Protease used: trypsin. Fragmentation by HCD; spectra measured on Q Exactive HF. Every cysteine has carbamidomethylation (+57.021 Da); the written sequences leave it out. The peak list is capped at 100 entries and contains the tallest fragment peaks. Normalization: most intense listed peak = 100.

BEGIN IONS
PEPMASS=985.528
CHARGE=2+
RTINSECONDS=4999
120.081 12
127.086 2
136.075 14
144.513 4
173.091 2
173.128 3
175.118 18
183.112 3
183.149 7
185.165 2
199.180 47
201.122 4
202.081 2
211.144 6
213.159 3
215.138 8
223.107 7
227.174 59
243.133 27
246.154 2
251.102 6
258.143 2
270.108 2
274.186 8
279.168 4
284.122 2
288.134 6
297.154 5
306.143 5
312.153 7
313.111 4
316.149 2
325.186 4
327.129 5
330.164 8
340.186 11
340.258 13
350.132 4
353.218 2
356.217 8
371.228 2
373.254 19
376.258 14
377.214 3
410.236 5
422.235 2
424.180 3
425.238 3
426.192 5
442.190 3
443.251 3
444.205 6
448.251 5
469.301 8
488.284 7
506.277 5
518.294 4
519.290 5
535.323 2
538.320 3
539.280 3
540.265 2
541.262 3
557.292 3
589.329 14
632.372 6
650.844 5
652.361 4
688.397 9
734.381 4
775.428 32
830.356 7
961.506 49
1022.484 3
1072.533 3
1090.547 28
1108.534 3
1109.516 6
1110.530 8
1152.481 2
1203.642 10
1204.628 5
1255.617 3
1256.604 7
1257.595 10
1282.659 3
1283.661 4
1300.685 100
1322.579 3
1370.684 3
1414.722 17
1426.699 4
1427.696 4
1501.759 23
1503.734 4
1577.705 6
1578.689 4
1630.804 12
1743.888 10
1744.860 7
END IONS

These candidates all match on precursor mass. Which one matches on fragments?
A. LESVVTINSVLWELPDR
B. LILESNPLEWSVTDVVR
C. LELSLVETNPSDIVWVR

B, sequence LILESNPLEWSVTDVVR. How many b and y ions match? 3 for A, 20 for B and 6 for C.

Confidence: 99%
Fragment ions: 1300.685 -> y11; 227.174 -> b2; 961.506 -> y8; 199.180 -> a2; 775.428 -> y7; 1090.547 -> y9; 243.133 -> int. LE; 1501.759 -> y13; 373.254 -> y3; 175.118 -> y1; 1414.722 -> y12; 589.329 -> y5; 340.258 -> b3; 1630.804 -> y14; 340.186 -> int. PLE; 1743.888 -> y15; 1203.642 -> y10; 688.397 -> y6; 356.217 -> int. ILE; 330.164 -> int. LES; 215.138 -> int. LE-CO; 274.186 -> y2; 469.301 -> b4; 312.153 -> int. LES-H2O; 183.149 -> int. PL-CO; 488.284 -> y4; 211.144 -> int. PL; 444.205 -> int. LESN; 650.844 -> y11²⁺; 201.122 -> int. VT; 325.186 -> int. NPL; 652.361 -> b6-H2O; 1283.661 -> y11-NH3; 183.112 -> int. VT-H2O; 173.128 -> int. VT-CO; 538.320 -> b5-H2O; 1282.659 -> b11; 1072.533 -> y9-H2O; 443.251 -> int. ILES; 202.081 -> int. SN; 316.149 -> int. VTD